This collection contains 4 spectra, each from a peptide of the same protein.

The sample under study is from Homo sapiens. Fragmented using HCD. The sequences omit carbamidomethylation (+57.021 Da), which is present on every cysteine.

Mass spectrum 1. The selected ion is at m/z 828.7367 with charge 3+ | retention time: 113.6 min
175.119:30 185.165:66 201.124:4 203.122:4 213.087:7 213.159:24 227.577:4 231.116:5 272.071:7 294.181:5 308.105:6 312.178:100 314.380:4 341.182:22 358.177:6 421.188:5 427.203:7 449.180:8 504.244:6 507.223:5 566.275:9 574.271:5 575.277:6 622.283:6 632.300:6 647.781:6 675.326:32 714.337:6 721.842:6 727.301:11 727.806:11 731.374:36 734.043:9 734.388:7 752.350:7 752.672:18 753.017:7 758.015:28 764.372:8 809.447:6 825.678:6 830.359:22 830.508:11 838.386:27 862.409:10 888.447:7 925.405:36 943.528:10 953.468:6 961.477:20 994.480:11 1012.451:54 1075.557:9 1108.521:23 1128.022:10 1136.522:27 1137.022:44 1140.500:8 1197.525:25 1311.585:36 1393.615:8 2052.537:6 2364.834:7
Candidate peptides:
1. VLPDKYQVMVNGQSSYTFDHR (99%)
Ions assigned: y1 = 175.119; a2 = 185.165; internal VM-CO = 203.122; internal PD = 213.087; b2 = 213.159; internal VM = 231.116; y2 = 312.178; internal PDK = 341.182; y3 = 427.203; internal PDKY = 504.244; y4 = 574.271; internal PDKYQ = 632.300; y11-NH3(2+) = 647.781; y5 = 675.326; internal PDKYQV = 731.374; y19(3+) = 758.015; y6 = 838.386; y7 = 925.405; b8 = 943.528; y8 = 1012.451; y19-NH3(2+) = 1128.022; y19(2+) = 1136.522; y19(2+) isotope = 1137.022; y9 = 1140.500; y10 = 1197.525; y11 = 1311.585; y12-NH3 = 1393.615

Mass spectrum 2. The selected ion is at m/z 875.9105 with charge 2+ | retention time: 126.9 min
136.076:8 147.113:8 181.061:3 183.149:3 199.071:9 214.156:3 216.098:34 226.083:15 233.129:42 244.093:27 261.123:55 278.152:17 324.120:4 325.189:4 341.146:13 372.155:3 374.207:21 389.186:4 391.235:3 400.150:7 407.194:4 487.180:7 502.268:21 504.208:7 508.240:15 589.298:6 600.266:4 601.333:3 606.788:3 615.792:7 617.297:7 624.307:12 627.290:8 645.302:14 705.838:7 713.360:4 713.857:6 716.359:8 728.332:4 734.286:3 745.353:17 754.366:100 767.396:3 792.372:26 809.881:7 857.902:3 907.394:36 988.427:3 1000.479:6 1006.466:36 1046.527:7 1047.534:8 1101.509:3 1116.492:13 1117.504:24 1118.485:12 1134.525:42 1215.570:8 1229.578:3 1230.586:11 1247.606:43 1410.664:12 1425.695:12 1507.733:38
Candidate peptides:
1. NEPYLQVDFHTEMK (99%)
Ions assigned: immonium Y = 136.076; y1 = 147.113; a2 = 216.098; b2-H2O = 226.083; b2 = 244.093; y2-NH3 = 261.123; y2 = 278.152; b3-NH3 = 324.120; b3 = 341.146; internal PYL = 374.207; y3-H2O = 389.186; y3 = 407.194; b4-NH3 = 487.180; internal PYLQ = 502.268; b4 = 504.208; y4 = 508.240; a5 = 589.298; b5-NH3 = 600.266; internal PYLQV = 601.333; y10-NH3(2+) = 615.792; b5 = 617.297; y10(2+) = 624.307; y5-H2O = 627.290; y5 = 645.302; y11(2+) = 705.838; internal PYLQVD = 716.359; b6-NH3 = 728.332; b6 = 745.353; y12(2+) = 754.366; y6 = 792.372; y13-H2O(2+) = 809.881; y7 = 907.394; y8 = 1006.466; y9-NH3 = 1117.504; y9 = 1134.525; y10-NH3 = 1230.586; y10 = 1247.606; y11 = 1410.664; y12 = 1507.733

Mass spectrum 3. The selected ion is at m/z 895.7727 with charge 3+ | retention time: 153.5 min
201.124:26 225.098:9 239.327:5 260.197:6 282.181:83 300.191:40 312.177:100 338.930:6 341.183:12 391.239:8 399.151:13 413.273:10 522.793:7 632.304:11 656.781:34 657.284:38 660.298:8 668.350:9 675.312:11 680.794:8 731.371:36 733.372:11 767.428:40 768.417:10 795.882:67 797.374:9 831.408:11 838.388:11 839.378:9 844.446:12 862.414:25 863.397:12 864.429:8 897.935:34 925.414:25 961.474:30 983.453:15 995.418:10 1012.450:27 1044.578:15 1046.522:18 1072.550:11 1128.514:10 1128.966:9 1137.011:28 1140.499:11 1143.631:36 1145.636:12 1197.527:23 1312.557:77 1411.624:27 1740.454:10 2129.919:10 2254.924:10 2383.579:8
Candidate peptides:
1. ISVLPDKYQVMVN(+0.98)GQSSYTFDHR (99%)
Ions assigned: b2 = 201.124; b3-H2O = 282.181; b3 = 300.191; y2 = 312.177; internal PDK = 341.183; b4 = 413.273; b9(2+) = 522.793; internal PDKYQ = 632.304; y11(2+) = 656.781; y11(2+) isotope = 657.284; y5 = 675.312; internal PDKYQV = 731.371; y6 = 838.388; y7 = 925.414; y8-NH3 = 995.418; y8 = 1012.450; b9 = 1044.578; y19-NH3(2+) = 1128.514; y19(2+) = 1137.011; y9 = 1140.499; b10 = 1143.631; y10 = 1197.527; y11 = 1312.557; y12 = 1411.624

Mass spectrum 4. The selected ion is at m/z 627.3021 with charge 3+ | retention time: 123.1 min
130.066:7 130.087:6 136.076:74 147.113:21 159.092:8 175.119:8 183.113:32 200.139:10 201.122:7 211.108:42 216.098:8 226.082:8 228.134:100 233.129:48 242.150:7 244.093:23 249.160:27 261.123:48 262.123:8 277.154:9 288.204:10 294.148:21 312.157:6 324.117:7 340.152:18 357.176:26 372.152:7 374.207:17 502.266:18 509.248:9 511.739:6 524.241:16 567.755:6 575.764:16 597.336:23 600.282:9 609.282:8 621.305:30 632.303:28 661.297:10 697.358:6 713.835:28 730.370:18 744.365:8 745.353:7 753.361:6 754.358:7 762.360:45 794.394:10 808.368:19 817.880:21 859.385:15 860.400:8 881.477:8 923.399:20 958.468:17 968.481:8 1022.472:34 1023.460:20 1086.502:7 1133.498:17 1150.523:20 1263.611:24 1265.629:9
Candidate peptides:
1. LNEPYLQVDFHTEM(+15.99)K (99%)
Ions assigned: y1-NH3 = 130.087; immonium Y = 136.076; y1 = 147.113; a2 = 200.139; b2-NH3 = 211.108; internal NE-CO = 216.098; internal NE-H2O = 226.082; b2 = 228.134; internal PY-CO = 233.129; internal LQ = 242.150; internal NE = 244.093; internal YL-CO = 249.160; internal PY = 261.123; internal YL = 277.154; y2 = 294.148; b3-NH3 = 340.152; b3 = 357.176; internal PYL = 374.207; internal PYLQ = 502.266; y8(2+) = 511.739; y4 = 524.241; y9(2+) = 575.764; prec-H2O(3+) = 621.305; y10(2+) = 632.303; y5 = 661.297; y11(2+) = 713.835; b6 = 730.370; y6-CH4SO = 744.365; y12-H2O(2+) = 753.361; y12(2+) = 762.360; y6 = 808.368; y13-H2O(2+) = 817.880; y7 = 923.399; y8-CH4SO = 958.468; y8 = 1022.472; y9-NH3 = 1133.498; y9 = 1150.523; y10 = 1263.611

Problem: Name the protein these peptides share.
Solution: Galectin-10 (CLC, Q05315).

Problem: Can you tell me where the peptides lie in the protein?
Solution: LNEPYLQVDFHTEMK (31-45), NEPYLQVDFHTEMK (32-45), ISVLPDKYQVMVNGQSSYTFDHR (93-115), VLPDKYQVMVNGQSSYTFDHR (95-115).

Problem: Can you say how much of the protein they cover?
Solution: Of the 142 residues in the protein, the peptides cover 38, or 27%.